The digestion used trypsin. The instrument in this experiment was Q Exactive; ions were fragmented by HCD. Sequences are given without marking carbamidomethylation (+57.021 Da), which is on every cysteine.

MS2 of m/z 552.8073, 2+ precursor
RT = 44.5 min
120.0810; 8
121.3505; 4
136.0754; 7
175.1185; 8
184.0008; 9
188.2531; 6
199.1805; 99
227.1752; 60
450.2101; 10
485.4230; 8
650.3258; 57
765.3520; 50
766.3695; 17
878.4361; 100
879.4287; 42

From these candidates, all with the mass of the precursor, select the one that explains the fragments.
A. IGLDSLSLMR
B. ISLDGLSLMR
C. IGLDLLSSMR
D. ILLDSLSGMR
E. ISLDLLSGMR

Selected: D, ILLDSLSGMR. The b and y ion matches total 1 for A, 1 for B, 1 for C, 6 for D and 2 for E.

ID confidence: 99%
Fragment ions:
- 175.1185: y(1)
- 199.1805: a(2)
- 227.1752: b(2)
- 450.2101: y(4)
- 650.3258: y(6)
- 765.3520: y(7)
- 878.4361: y(8)